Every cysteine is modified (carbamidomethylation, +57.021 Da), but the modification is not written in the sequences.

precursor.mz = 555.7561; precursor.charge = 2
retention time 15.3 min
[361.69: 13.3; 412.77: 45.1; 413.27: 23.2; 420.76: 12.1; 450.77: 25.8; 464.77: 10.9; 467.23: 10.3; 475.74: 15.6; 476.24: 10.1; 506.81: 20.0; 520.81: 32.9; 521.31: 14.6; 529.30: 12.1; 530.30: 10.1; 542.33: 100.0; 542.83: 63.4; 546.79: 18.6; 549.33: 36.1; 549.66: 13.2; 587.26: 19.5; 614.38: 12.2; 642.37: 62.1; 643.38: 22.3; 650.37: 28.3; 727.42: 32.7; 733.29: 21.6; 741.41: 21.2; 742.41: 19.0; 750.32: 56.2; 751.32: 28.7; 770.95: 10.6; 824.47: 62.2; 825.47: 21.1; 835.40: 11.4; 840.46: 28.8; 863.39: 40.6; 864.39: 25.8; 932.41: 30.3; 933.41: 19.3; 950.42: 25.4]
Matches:
1) DKDGNGYISAA | 99%
Modified residues: none
Chemical formula: C46H71N13O19
Calculated monoisotopic mass: 1109.4989 Da
Precursor error: -1.1 ppm
Bond coverage: 4 of 10
Taxon: Homo sapiens
Neutral mass: 1109.498 Da
Specificity: one end was not made by the enzyme
Order not shown by the fragments: D1-G6
Labelled peaks: b7 = 750.32 | b8 = 863.39 | b9-H2O = 932.41 | b7 isotope = 751.32 | b8 isotope = 864.39 | b9 = 950.42 | b7-NH3 = 733.29 | b6 = 587.26 | precursor-H2O++ = 546.79

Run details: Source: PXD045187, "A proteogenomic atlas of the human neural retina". Source species: Homo sapiens. Conditions of this sample: material: neural retina; clinical group: healthy (no visual impairment). Proteins were digested with chymotrypsin. Instrument | timsTOF Pro 2. Fragment tolerance: 0.5 m/z.